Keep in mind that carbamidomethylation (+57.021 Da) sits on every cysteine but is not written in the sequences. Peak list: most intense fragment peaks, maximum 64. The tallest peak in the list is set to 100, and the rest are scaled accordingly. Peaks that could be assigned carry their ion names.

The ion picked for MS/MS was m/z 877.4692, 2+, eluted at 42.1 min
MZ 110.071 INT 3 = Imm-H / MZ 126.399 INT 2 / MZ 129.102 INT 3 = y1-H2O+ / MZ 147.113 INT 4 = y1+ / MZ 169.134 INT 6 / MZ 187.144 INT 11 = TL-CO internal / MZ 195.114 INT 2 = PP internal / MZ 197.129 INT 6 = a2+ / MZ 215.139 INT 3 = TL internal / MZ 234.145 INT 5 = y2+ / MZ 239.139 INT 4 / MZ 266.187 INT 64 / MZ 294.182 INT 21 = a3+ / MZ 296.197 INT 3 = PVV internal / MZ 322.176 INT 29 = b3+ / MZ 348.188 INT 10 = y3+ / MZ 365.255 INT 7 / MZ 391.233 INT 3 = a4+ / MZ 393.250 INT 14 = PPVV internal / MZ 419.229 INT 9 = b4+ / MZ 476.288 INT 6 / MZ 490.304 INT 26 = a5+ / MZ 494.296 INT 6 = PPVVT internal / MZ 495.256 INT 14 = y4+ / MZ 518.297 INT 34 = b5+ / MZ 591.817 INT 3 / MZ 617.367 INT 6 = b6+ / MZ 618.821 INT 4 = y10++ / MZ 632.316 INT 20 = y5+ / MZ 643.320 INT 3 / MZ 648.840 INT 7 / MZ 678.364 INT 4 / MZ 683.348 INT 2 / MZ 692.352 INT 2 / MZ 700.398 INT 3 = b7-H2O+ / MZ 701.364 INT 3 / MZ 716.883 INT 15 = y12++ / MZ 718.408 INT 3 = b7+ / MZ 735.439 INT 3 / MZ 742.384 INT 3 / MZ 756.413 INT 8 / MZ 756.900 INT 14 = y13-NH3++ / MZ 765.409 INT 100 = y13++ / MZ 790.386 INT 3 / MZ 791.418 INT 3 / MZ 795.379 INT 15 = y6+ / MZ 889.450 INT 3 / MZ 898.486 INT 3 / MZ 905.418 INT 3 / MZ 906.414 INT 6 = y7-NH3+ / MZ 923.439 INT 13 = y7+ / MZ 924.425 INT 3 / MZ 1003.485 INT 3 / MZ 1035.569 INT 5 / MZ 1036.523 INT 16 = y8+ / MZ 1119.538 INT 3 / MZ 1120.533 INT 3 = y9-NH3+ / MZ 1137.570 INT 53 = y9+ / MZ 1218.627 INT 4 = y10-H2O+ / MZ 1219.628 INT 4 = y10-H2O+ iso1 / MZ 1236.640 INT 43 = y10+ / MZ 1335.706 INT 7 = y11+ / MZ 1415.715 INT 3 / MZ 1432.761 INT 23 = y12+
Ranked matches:
1. [Gln->pyro-Glu]-QLPPVVTLQYHFNSK (prob. 0.99)
Mods: cyclisation to pyroglutamate on the N-terminus
Theoretical neutral mass: 1752.9199 Da
Error: +2.2 ppm
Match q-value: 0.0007
Neutral mass: 1752.924 Da
Order taken from the database: Q1-L2

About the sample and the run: Enzymatic digestion was performed using trypsin. Fragmentation by HCD; spectra measured on Q Exactive.